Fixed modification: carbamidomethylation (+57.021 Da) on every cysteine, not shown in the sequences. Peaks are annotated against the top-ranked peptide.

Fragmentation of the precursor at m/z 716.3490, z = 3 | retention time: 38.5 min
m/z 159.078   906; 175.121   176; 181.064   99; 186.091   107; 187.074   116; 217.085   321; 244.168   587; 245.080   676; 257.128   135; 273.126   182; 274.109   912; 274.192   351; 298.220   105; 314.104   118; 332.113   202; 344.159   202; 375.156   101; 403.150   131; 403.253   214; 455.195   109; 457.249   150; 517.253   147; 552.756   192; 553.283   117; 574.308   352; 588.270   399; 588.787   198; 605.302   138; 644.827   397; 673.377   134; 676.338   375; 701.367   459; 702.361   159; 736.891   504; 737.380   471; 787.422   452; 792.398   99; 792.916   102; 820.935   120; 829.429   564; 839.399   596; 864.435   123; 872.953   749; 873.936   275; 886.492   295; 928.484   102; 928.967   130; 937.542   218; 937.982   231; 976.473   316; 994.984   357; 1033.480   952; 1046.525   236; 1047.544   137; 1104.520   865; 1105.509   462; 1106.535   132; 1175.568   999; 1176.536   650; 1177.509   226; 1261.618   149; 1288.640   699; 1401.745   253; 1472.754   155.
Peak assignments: 175.121 -> y1 +R; 274.192 -> y2 +V; 605.302 -> y5 +SDE; 676.338 -> y6 +A; 839.399 -> y7 +Y; 976.473 -> y8 +H; 1033.480 -> y9 +G; 517.253 -> y9^2+; 1104.520 -> y10 +A; 552.756 -> y10^2+; 1175.568 -> y11 +A; 1288.640 -> y12 +L; 644.827 -> y12^2+; 1401.745 -> y13 +L; 701.367 -> y13^2+; 1472.754 -> y14 +A; 736.891 -> y14^2+; 829.429 -> y16^2+ +GQ; 872.953 -> y17^2+ +S; 994.984 -> y19^2+ +DE; 159.078 -> b2 +SA; 274.109 -> b3 +D; 403.150 -> b4 +E; 588.270 -> y5-NH3; 792.398 -> y15-NH3^2+; 864.435 -> y17-NH3^2+; 928.967 -> y18-NH3^2+; 375.156 -> a4; 186.091 -> int(GQ); 187.074 -> int(AD); 217.085 -> int(ES); 245.080 -> int(DE); 257.128 -> int(GQA); 314.104 -> int(DES-H2O); 332.113 -> int(DES); 344.159 -> int(SGQA)
Peptide candidates:
  SADESGQALLAAGHYASDEVR - 99%
Formula: C89H139N27O35
Error: +15.1 ppm
Explained intensity: 68%
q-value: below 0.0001

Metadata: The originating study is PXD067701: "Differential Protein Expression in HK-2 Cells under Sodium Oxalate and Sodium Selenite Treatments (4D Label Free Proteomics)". The sample is from Homo sapiens. Sample conditions: strain: HK-2; material: cells. Proteins were proteolysed with trypsin. Fragmentation: HCD; instrument: Q Exactive.